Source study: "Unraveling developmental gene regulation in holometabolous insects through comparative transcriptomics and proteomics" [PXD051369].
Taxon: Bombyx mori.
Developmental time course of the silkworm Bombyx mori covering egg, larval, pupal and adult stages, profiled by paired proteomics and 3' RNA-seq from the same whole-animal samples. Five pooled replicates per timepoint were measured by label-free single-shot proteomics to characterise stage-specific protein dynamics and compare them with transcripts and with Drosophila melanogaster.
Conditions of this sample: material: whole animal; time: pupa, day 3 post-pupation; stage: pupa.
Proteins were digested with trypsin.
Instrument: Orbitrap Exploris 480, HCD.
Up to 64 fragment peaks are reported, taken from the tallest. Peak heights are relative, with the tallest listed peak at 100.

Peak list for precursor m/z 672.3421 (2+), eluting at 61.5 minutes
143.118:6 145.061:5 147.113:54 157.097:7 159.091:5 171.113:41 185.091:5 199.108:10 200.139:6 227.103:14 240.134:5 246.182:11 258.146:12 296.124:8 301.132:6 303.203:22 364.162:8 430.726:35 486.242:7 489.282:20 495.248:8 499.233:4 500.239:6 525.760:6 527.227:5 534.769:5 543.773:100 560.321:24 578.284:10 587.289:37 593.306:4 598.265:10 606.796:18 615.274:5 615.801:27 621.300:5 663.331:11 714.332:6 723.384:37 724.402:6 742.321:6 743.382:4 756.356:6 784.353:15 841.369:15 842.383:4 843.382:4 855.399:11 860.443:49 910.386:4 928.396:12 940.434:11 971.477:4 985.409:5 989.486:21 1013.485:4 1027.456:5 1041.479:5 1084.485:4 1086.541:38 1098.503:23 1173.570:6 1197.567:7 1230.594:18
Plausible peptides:
  IGSPEHYAWGVK, probability 0.99
Molecular formula: C63H90N16O17 | Precursor error: +2.0 ppm | Matched intensity: 84% | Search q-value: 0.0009
Identified fragments:
143.118 6 a2
145.061 5 internal GS
147.113 54 y1
157.097 7 internal GV
159.091 5 Imm-W
171.113 41 b2
185.091 5 internal SP
199.108 10 internal PE-CO
200.139 6 unknown
227.103 14 internal PE
240.134 5 b3-H2O
246.182 11 y2
258.146 12 b3
296.124 8 unknown
301.132 6 internal HY
303.203 22 y3
364.162 8 internal PEH
430.726 35 y7^2
486.242 7 y8-H2O^2
489.282 20 y4
495.248 8 y8^2
499.233 4 unknown
500.239 6 unknown
525.760 6 unknown
527.227 5 internal PEHY
534.769 5 y9-H2O^2
543.773 100 y9^2
560.321 24 y5
578.284 10 y10-H2O^2
587.289 37 y10^2
593.306 4 a6
598.265 10 internal PEHYA
606.796 18 y11-H2O^2
615.274 5 unknown
615.801 27 y11^2
621.300 5 b6
663.331 11 prec-H2O^2
714.332 6 unknown
723.384 37 y6
724.402 6 unknown
742.321 6 unknown
743.382 4 unknown
756.356 6 unknown
784.353 15 unknown
841.369 15 unknown
842.383 4 unknown
843.382 4 unknown
855.399 11 b8
860.443 49 y7
910.386 4 unknown
928.396 12 unknown
940.434 11 unknown
971.477 4 y8-H2O
985.409 5 unknown
989.486 21 y8
1013.485 4 a9
1027.456 5 unknown
1041.479 5 b9
1084.485 4 unknown
1086.541 38 y9
1098.503 23 b10
1173.570 6 y10
1197.567 7 b11
1230.594 18 y11